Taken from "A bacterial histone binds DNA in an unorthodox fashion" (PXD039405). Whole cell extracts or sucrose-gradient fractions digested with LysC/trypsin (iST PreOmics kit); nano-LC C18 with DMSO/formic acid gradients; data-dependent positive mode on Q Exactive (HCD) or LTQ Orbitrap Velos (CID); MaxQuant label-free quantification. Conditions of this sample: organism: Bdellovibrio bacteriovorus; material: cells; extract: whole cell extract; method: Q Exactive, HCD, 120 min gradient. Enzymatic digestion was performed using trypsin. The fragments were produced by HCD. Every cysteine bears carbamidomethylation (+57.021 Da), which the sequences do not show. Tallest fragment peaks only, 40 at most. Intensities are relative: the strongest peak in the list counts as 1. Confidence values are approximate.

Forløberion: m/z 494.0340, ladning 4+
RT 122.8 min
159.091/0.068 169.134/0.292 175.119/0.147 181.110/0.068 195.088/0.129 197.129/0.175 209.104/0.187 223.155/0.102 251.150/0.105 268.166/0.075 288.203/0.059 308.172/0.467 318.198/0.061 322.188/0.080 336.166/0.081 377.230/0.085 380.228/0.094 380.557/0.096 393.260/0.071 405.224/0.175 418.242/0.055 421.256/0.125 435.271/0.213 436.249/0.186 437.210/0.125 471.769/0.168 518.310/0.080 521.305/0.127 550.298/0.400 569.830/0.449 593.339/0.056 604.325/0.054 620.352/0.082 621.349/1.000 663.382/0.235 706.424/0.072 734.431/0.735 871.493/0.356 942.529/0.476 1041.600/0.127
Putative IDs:
1. LGHIELATPVAHIWFLR [high]
Molecular formula: C95H145N25O21 | Monoisotopic mass: 1972.1047 Da | Bonds covered: 13 of 16 | From protein: DNA-directed RNA polymerase subunit beta' (rpoC, Q6MJ10) | Organism: Bdellovibrio bacteriovorus | Residues the ladder does not order: L1-H3, A7-T8
Labelled peaks: immonium W 159.091; PV-CO internal 169.134; y1 175.119; AH-CO internal 181.110; GH internal 195.088; PV internal 197.129; AH internal 209.104; HI-CO internal 223.155; HI internal 251.150; PVA internal 268.166; y2 288.203; b3 308.172; AHI internal 322.188; a4 393.260; PVAH internal 405.224; b4 421.256; y3 435.271; y6++ 436.249; y7++ 471.769; PVAHI internal 518.310; y8++ 521.305; b5 550.298; y9++ 569.830; y4-NH3 604.325; b12++ 620.352; y4 621.349; b6 663.382; y6 871.493; y7 942.529; y8 1041.600